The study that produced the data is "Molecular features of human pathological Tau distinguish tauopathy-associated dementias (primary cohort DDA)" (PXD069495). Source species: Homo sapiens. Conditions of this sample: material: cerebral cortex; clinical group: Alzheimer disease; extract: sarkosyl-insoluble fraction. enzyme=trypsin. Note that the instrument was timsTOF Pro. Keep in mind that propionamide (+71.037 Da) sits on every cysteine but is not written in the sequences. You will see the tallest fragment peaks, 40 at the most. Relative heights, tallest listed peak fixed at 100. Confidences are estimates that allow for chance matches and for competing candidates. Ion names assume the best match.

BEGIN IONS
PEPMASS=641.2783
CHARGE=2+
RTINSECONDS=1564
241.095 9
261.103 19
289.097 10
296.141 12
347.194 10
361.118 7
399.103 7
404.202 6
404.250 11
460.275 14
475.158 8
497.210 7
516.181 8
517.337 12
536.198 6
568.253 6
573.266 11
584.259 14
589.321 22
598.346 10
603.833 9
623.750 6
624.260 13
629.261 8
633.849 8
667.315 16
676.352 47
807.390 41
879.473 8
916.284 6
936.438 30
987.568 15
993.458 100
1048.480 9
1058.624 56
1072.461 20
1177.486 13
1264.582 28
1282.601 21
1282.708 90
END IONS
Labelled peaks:
- 347.194: y3
- 460.275: y4
- 589.321: y5
- 676.352: y6
- 807.390: y7
- 404.202: y7²⁺
- 936.438: y8
- 993.458: y9
- 584.259: y10²⁺
- 289.097: b2
- 475.158: b4
- 261.103: a2
- 361.118: internal-CGE
Likeliest peptide: NCGEMSEIEAK (near certain, 99%)
Elemental formula: C50H84N14O21S2; Mass error: +3.4 ppm; Explained intensity: 43%; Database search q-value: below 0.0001; Protein match: Talin-2 (TLN2, Q9Y4G6); Species: Homo sapiens; Precursor neutral mass: 1280.542 Da